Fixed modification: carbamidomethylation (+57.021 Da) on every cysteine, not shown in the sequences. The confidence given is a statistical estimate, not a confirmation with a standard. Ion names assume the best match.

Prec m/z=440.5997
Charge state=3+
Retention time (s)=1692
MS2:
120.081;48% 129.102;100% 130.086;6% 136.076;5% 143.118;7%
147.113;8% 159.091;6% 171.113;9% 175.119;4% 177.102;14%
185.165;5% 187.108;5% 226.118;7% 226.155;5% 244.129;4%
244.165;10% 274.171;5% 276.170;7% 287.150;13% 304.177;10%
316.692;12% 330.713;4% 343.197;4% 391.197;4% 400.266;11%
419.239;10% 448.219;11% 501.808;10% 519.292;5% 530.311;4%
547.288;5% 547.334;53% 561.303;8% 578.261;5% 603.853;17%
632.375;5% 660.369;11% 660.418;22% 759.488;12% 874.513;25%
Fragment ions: 120.081 = imm. F, 129.102 = y1-18, 130.086 = y1-17, 143.118 = a2, 147.113 = y1, 171.113 = b2, 226.155 = y2-18, 244.129 = int. KD, 244.165 = y2, 274.171 = y4(2+), 276.170 = int. FK, 304.177 = int. FR, 330.713 = y5(2+), 343.197 = int. KDV, 391.197 = int. FKD, 400.266 = y3, 448.219 = int. GFKD, 501.808 = y8(2+), 530.311 = y4-17, 547.334 = y4, 561.303 = b5, 603.853 = y10(2+), 632.375 = a6, 660.369 = b6, 660.418 = y5, 759.488 = y6, 874.513 = y7
Rank 1: LGFKDVLFRPK
Estimated confidence: 99%
Other possibilities: none close
Chemical formula: C64H102N16O14; Calculated monoisotopic mass: 1318.7761 Da; Precursor mass error: +0.9 ppm; Backbone bonds with an ion: 10 of 10; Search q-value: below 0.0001; From protein: GMP reductase (guaC, B6ERC3); Protein's organism: Aliivibrio salmonicida; Precursor neutral mass: 1318.777 Da

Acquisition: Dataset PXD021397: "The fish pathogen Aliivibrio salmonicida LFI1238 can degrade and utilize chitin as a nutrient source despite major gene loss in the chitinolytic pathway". The biological material was derived from Aliivibrio salmonicida LFI1238. Protease for the digest: trypsin. Tandem mass spectra were obtained on Q Exactive by means of HCD fragmentation.